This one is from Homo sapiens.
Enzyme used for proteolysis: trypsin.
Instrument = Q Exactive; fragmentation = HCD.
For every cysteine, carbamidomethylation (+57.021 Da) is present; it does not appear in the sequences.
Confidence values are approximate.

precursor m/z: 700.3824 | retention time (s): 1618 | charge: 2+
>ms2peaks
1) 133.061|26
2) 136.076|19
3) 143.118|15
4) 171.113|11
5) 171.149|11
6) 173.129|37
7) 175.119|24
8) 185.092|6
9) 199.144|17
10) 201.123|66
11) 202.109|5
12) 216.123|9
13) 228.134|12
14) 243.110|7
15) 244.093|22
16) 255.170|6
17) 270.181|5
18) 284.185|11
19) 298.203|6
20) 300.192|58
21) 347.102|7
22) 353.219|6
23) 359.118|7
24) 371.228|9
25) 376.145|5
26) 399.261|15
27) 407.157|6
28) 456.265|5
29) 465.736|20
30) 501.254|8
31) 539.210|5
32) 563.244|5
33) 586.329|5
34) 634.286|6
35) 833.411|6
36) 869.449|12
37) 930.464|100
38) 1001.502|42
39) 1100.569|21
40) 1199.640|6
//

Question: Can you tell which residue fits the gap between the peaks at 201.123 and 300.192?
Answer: Difference 99.069, in line with valine (V) (residue mass 99.068).

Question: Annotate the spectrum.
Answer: y1 +R 175.12, y7 833.41, y8 +P 930.46, y8++ 465.74, y9 +A 1001.50, y9++ 501.25, y10 +V 1100.57, y11 +V 1199.64, b2 +SI 201.12, b3 +V 300.19, b4 +V 399.26, a2 173.13, int(VA-CO) 143.12, int(VA) 171.11, int(VV-CO) 171.15, int(PS) 185.09, int(VV) 199.14, int(LN) 228.13, int(VVA) 270.18

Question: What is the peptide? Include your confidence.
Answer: SIVVAPSQTLNDR (confidence 99%)

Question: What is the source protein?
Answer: Multifunctional protein CAD (CAD, P27708), residues 631 to 643.